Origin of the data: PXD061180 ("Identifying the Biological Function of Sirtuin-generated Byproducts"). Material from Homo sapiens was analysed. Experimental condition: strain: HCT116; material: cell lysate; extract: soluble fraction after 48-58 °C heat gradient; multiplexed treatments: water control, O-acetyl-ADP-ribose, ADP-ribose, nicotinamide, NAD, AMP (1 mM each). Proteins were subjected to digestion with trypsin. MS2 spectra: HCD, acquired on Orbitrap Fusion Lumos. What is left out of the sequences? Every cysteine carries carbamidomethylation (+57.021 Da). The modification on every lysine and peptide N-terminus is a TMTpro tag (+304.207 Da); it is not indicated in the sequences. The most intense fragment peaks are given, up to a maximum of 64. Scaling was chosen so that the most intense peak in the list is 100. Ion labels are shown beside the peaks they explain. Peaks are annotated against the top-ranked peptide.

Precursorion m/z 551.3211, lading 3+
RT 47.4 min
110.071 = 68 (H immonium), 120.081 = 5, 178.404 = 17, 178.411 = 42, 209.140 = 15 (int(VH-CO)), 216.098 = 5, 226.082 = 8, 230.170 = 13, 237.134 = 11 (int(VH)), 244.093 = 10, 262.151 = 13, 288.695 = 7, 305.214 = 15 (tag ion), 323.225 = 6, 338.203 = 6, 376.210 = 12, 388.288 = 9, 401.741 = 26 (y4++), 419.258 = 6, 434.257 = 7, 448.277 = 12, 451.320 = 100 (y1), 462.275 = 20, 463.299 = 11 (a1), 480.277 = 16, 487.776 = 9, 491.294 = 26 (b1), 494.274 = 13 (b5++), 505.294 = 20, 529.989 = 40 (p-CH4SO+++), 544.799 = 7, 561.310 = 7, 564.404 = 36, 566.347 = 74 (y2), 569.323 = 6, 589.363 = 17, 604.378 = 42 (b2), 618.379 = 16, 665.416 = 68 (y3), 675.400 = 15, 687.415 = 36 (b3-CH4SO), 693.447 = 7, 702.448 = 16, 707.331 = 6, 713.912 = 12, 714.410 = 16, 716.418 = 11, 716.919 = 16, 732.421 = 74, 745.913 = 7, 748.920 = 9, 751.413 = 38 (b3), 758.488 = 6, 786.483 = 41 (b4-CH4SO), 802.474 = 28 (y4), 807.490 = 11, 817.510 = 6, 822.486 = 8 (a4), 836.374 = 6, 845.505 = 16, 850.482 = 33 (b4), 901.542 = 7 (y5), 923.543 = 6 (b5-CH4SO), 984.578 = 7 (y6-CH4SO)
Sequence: WLM[+15.9949]VHVDK [99%]
Chemical formula: C64[13C]14H124N14[15N]4O18S
Monoisotopic mass: 1650.9413 Da
Matched intensity: 56%
Source protein: Ubiquitin carboxyl-terminal hydrolase 47 (USP47, Q96K76)
Residues: 1051-1058
Precursor neutral mass: 1650.941 Da
Residues whose order the peaks leave open: none